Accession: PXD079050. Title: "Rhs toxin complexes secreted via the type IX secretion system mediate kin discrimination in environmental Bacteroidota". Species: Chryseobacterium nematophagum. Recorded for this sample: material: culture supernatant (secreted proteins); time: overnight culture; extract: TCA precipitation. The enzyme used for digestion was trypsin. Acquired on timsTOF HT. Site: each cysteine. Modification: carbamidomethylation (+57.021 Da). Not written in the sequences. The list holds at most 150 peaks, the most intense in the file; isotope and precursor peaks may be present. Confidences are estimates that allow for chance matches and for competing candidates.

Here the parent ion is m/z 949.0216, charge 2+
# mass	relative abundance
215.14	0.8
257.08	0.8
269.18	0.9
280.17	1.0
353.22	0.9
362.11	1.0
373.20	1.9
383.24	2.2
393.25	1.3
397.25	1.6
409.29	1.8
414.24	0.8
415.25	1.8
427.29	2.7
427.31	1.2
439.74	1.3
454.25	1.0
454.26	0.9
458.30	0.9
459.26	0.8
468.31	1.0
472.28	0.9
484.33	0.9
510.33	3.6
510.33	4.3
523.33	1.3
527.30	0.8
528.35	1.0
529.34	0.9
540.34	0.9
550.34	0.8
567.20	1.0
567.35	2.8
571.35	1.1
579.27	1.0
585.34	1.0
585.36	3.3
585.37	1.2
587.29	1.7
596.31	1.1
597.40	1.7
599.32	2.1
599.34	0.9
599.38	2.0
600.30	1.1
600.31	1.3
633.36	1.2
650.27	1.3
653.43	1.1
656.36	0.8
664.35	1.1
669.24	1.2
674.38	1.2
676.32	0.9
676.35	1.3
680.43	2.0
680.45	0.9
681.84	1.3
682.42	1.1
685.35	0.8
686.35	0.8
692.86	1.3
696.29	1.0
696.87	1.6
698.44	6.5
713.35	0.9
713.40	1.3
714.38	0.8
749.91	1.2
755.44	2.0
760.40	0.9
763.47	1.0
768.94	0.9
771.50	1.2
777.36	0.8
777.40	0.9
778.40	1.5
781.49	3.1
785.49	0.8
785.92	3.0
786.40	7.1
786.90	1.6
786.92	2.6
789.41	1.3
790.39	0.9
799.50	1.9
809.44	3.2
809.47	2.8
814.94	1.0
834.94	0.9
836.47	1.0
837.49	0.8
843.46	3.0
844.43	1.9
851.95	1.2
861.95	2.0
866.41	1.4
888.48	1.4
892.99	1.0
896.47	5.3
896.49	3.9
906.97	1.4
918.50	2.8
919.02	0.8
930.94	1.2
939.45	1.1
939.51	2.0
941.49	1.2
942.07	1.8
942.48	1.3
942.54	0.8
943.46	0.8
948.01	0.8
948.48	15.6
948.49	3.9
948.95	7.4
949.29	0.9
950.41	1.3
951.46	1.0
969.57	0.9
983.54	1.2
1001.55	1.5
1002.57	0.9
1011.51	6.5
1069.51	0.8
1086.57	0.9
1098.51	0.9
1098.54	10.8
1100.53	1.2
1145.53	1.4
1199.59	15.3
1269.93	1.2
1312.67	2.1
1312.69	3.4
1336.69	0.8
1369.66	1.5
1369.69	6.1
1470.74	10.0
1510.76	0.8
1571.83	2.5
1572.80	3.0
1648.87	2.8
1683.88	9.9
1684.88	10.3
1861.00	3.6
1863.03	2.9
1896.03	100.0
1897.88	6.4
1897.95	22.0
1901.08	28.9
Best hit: LVLTTGLTSDSPISEHVK - secure, 99%
Modified residues: none
Molecular formula: C83H141N21O29
Monoisotopic mass: 1896.0204 Da
Intensity explained: 22%
Protein: 4-hydroxyphenylpyruvate dioxygenase (hppD, A0A3M7THX7)
Order not fixed by the main ion series: L1-L3, P12-I13, S14-E15, H16-K18
Fragment annotation: 383.24 -> y3 | 599.32 -> y5 | 809.44 -> y7 | 896.49 -> y8 | 1011.51 -> y9 | 1098.54 -> y10 | 1199.59 -> y11 | 600.30 -> y11++ | 1312.67 -> y12 | 1369.69 -> y13 | 685.35 -> y13++ | 1470.74 -> y14 | 786.40 -> y15++ | 427.29 -> b4 | 585.36 -> b6 | 698.44 -> b7 | 799.50 -> b8 | 1001.55 -> b10 | 676.35 -> y13-H2O++ | 777.40 -> y15-H2O++ | 409.29 -> b4-H2O | 510.33 -> b5-H2O | 567.35 -> b6-H2O | 680.43 -> b7-H2O | 983.54 -> b10-H2O | 415.25 -> VLTT internal | 786.90 -> y15++ isotope